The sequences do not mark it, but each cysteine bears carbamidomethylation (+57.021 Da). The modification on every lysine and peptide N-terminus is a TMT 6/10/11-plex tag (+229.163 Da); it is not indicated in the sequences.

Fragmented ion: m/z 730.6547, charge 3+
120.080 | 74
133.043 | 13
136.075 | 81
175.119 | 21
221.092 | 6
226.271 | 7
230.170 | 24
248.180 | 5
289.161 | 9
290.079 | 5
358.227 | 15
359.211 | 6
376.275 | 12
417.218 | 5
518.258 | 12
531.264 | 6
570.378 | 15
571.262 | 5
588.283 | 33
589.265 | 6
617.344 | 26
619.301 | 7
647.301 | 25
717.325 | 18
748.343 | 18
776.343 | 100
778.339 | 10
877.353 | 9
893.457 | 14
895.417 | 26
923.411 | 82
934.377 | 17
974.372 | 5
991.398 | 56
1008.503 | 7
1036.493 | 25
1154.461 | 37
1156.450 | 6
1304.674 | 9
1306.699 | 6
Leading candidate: QCEEFIYGGCEGNQNR
Certainty: 0.99
Other possibilities: none
PTMs: only the fixed ones; Error: -2.1 ppm; Source protein: Tissue factor pathway inhibitor (TFPI, P10646); Protein's organism: Homo sapiens; Observed mass: 2188.942 Da
Assigned peaks: 776.343 = b4, 923.411 = b5, 136.075 = imm(Y), 120.080 = imm(F), 991.398 = y9, 1154.461 = y10, 588.283 = y5, 895.417 = a5, 647.301 = b3, 1036.493 = b6, 230.170 = tag ion, 175.119 = y1, 717.325 = y6, 748.343 = a4, 934.377 = y8, 358.227 = b1, 133.043 = imm(C(cam)), 518.258 = b2, 877.353 = y7, 289.161 = y2, 1008.503 = a6, 619.301 = a3, 221.092 = int YG, 531.264 = y4, 974.372 = y9-NH3, 417.218 = y3, 290.079 = int CE, 571.262 = y5-NH3

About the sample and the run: Sample source (organism): Homo sapiens. The sample: strain: SaOS-2; material: osteosarcoma cells; tmt mix: MST4 overexpression and empty vector control, three replicates each. Proteolytic enzyme: trypsin. The measurements used Orbitrap Fusion as the mass spectrometer and HCD for fragmentation.